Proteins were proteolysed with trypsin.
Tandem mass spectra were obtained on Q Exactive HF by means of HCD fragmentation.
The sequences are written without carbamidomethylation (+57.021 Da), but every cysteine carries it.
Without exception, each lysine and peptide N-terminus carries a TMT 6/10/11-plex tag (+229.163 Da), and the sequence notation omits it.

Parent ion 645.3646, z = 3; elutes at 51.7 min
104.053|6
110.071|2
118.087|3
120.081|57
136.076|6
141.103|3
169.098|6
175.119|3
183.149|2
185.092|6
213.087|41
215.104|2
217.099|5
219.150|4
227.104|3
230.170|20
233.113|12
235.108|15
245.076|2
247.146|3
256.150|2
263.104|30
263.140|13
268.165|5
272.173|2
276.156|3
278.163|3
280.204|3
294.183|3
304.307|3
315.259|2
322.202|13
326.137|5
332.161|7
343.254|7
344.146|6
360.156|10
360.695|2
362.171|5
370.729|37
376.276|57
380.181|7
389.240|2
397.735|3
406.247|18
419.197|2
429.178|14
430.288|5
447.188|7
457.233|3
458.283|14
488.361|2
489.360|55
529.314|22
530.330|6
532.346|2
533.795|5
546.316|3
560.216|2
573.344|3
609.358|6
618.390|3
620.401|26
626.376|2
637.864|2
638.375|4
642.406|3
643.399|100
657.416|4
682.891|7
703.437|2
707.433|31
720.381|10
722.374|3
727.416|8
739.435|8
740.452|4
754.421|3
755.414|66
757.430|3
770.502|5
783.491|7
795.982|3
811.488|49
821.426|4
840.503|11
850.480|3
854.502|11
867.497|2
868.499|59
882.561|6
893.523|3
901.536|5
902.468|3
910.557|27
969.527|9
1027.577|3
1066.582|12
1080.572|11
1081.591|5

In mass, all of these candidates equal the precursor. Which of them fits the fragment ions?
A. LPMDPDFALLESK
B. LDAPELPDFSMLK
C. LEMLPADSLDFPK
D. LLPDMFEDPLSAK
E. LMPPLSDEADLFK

LDAPELPDFSMLK, listed as B.

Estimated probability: 99%
Peak annotations:
104.053  imm. M
120.081  imm. F
141.103  int(AP-CO)
169.098  int(AP)
185.092  int(PD-CO)
213.087  int(PD)
217.099  int(FS-H2O)
227.104  int(PE)
230.170  cleaved tag
235.108  int(FS)
263.104  int(DF)
315.259  a1
343.254  b1
360.156  int(PDF)
376.276  y1
430.288  a2
447.188  int(PDFS)
458.283  b2
489.360  y2
529.314  b3
533.795  y7²⁺
620.401  y3
626.376  b4
707.433  y4
727.416  a5
755.414  b5
840.503  a6
850.480  b6-H2O
854.502  y5
868.499  b6
969.527  y6
1066.582  y7
1080.572  b8